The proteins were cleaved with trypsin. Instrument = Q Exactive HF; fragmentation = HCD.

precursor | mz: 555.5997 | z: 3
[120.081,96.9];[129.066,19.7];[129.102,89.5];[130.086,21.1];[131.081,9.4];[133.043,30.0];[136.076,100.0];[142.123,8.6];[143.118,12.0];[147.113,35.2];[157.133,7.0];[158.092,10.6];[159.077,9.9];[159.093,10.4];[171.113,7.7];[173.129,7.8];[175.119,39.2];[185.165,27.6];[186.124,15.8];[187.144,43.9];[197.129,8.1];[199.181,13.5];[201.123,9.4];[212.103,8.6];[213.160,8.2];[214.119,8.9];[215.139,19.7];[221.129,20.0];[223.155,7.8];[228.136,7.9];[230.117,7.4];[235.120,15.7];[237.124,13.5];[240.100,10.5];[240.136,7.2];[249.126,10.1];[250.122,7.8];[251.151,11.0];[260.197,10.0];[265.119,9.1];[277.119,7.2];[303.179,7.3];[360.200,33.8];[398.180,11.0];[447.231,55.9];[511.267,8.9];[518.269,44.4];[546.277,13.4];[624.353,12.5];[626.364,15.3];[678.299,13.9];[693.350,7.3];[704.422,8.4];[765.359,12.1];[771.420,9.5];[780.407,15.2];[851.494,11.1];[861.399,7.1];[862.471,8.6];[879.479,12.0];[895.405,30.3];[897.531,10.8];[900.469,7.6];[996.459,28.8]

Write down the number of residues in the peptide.
15 residues long.

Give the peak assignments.
175.119: y1 +R; 303.179: y3 +GA; 360.200: y4 +G; 447.231: y5 +S; 518.269: y6 +A; 678.299: y7 +C[+57.0215]; 398.180: b3 +YPH; 511.267: b4 +I; 624.353: b5 +L; 771.420: b6 +F; 900.469: b7 +E; 158.092: y1-17; 120.081: imm. F; 133.043: imm. C(cam); 136.076: imm. Y

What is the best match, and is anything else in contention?
YPHILFESC[+57.0215]ASGGAR, probability 99%

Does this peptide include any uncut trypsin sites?
No, none.